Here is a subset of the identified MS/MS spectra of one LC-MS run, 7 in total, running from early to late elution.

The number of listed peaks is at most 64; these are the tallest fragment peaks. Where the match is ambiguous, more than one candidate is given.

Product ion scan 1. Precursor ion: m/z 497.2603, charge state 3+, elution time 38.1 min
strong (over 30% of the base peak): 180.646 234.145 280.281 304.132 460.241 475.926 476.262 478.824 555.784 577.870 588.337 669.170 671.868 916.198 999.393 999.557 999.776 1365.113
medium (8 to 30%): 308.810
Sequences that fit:
1. M(+15.99)GVNKDQIKPESK	probable
Elemental formula: C62H108N18O22S | Theoretical neutral mass: 1488.7606 Da | Bond coverage: 5 of 12 | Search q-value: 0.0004 | Observed mass: 1488.759 Da | Order taken from the database: G2-V3, N4-I8, P10-E11, S12-K13
Annotation: y2 (234.15) | b3 (304.13) | y4 (460.24) | precursor-CH4SO+++ (475.93) | precursor-CH4SO+++ isotope (476.26) | b10-NH3++ (555.78) | y5 (588.34) | y12++ (671.87)

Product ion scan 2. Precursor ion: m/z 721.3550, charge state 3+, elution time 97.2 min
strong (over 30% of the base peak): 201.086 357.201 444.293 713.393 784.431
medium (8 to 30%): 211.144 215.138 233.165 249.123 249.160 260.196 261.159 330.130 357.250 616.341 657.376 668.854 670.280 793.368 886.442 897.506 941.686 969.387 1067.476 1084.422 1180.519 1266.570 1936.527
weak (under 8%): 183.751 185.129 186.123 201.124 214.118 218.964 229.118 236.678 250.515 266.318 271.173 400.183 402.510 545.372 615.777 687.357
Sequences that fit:
1. AEEYGSHDKTFIAPGDGVIR	probable
Elemental formula: C95H144N26O32 | Theoretical neutral mass: 2161.0440 Da | Bond coverage: 6 of 19 | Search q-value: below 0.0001 | Observed mass: 2161.043 Da | Order taken from the database: A1-E2, Y4-I12, G15-D16, G17-R20
Annotation: int(IA) (185.13) | b2 (201.09) | int(FI-CO) (233.17) | int(TF) (249.12) | int(FI) (261.16) | y2-NH3 (271.17) | b3 (330.13) | y7++ (357.20) | y4 (444.29) | y6 (616.34) | y7 (713.39) | y8 (784.43) | b15-H2O++ (793.37)

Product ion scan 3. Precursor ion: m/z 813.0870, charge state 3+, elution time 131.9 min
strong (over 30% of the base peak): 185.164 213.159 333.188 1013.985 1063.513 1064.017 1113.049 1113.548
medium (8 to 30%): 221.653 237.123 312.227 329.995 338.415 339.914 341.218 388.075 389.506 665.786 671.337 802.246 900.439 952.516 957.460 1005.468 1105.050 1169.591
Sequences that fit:
1. VLVVNNNNGERFETYIIEGTR	probable
Elemental formula: C106H169N31O35 | Theoretical neutral mass: 2436.2397 Da | Bond coverage: 6 of 20 | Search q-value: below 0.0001 | Observed mass: 2436.239 Da | Order taken from the database: N5-E13, T14-E18, G19-R21
Annotation: a2 (185.16) | b2 (213.16) | b3 (312.23) | y3 (333.19) | y8 (952.52) | y17-NH3++ (1005.47) | y17++ (1013.99) | y18++ (1063.51) | y18++ isotope (1064.02) | y19++ (1113.05) | y19++ isotope (1113.55) | y20++ (1169.59)

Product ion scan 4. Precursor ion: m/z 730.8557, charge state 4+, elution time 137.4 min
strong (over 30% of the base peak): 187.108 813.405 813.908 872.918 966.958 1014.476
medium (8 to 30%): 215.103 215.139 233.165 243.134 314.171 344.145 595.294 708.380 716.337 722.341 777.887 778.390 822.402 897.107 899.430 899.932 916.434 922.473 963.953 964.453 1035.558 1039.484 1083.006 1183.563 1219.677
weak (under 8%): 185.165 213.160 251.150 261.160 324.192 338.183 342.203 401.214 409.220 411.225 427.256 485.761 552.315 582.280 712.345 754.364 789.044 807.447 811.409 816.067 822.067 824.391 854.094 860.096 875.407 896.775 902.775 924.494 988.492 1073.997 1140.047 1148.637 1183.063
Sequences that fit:
1. DVEIVSLHTEGDAPYVRPEFQESFR	confident
Elemental formula: C130H194N34O43 | Theoretical neutral mass: 2919.4039 Da | Bond coverage: 11 of 24 | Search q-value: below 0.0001 | Observed mass: 2919.394 Da | Order taken from the database: D1-V2, S6-L7, G11-A13, P14-R17, P18-E22, S23-R25
Annotation: int(IV-CO) (185.17) | a2 (187.11) | int(IV) (213.16) | b2 (215.10) | int(EI-CO) (215.14) | int(EI) (243.13) | int(LH) (251.15) | int(VEI-H2O) (324.19) | int(SLH) (338.18) | int(VEI) (342.20) | b3 (344.15) | y3 (409.22) | y18+++ (722.34) | y12++ (777.89) | y12++ isotope (778.39) | y20+++ (789.04) | y21+++ (822.07) | y21+++ isotope (822.40) | y15++ (899.43) | y15++ isotope (899.93) | y23+++ (902.78) | y16++ (963.95) | y16++ isotope (964.45) | y17++ (1014.48) | y8 (1039.48) | y18-H2O++ (1074.00) | y18++ (1083.01) | y20++ (1183.06) | b21-NH3++ (1183.56)

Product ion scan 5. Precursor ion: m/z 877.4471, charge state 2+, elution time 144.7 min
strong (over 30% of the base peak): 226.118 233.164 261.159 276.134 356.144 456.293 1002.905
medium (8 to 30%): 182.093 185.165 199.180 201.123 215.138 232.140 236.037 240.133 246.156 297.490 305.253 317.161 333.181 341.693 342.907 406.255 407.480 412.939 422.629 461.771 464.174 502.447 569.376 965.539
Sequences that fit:
1. IFLTADTM(+15.99)M(+15.99)ELPLAR	probable
Elemental formula: C77H128N18O24S2 | Theoretical neutral mass: 1752.8790 Da | Bond coverage: 4 of 14 | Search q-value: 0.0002 | Observed mass: 1752.880 Da | Order taken from the database: I1-F2, L3-E10, P12-L13, A14-R15
Annotation: a2 (233.16) | y2 (246.16) | b2 (261.16) | y4 (456.29) | y5 (569.38)

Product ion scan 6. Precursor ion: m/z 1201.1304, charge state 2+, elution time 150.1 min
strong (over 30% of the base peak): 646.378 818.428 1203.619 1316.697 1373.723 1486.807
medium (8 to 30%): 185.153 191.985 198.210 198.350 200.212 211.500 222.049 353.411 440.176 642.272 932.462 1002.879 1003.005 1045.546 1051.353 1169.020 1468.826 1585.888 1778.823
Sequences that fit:
1. AIADGTGTEVIGISALNGDGIDTLK	probable
Elemental formula: C102H173N27O39 | Theoretical neutral mass: 2400.2384 Da | Bond coverage: 9 of 24 | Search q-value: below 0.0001 | Observed mass: 2400.246 Da | Order taken from the database: A1-E9, S14-A15, G18-D19, G20-K25
Annotation: y6 (646.38) | y8 (818.43) | y9 (932.46) | y10 (1045.55) | y12 (1203.62) | y13 (1316.70) | y14 (1373.72) | y15-H2O (1468.83) | y15 (1486.81) | y16 (1585.89)

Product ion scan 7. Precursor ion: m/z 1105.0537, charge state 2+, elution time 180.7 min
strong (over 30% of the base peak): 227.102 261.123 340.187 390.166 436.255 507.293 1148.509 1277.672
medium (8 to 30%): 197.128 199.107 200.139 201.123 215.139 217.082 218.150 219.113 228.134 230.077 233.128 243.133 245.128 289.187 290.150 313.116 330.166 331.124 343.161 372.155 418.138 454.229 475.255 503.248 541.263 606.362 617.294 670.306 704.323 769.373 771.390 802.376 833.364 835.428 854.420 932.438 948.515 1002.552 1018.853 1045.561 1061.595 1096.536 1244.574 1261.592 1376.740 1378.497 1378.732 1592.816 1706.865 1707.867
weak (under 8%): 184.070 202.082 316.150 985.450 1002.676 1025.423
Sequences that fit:
1. YPEINSEVTDLLNDVAFAAK	confident
Elemental formula: C99H153N23O34 | Theoretical neutral mass: 2208.0950 Da | Bond coverage: 15 of 19 | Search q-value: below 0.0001 | Observed mass: 2208.093 Da | Order taken from the database: Y1-P2, T9-D10, N13-D14, A19-K20
Annotation: int(NS-H2O) (184.07) | int(PE-CO) (199.11) | y2-H2O (200.14) | y2-NH3 (201.12) | int(NS) (202.08) | int(EI-CO) (215.14) | int(SE) (217.08) | y2 (218.15) | int(AF) (219.11) | int(PE) (227.10) | int(IN) (228.13) | int(ND) (230.08) | a2 (233.13) | int(EI) (243.13) | b2 (261.12) | y3 (289.19) | int(AFA) (290.15) | int(NSE-H2O) (313.12) | int(SEV) (316.15) | int(EVT) (330.17) | int(NSE) (331.12) | int(PEI) (340.19) | int(LND) (343.16) | b3-H2O (372.16) | b3 (390.17) | y4 (436.26) | int(PEIN) (454.23) | a4 (475.26) | b4 (503.25) | y5 (507.29) | int(PEINS) (541.26) | y6 (606.36) | b5 (617.29) | int(PEINSE) (670.31) | b6 (704.32) | b7 (833.36) | y8 (835.43) | b8 (932.44) | y9 (948.52) | y10 (1061.60) | precursor-NH3++ (1096.54) | b10 (1148.51) | b11-NH3 (1244.57) | b11 (1261.59) | y12 (1277.67) | y13 (1376.74) | y15 (1592.82) | y16 (1706.87) | y16 isotope (1707.87)

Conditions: The sample is from Chlorobaculum tepidum TLS. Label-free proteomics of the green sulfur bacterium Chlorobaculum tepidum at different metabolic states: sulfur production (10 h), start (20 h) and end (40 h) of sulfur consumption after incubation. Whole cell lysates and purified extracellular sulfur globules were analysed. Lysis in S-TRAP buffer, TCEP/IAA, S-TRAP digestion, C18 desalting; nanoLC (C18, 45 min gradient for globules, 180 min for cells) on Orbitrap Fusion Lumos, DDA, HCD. The sample: material: whole cell lysate; time: 20 hours post incubation. The peptides come from proteins digested with trypsin. Fragmentation was done with HCD.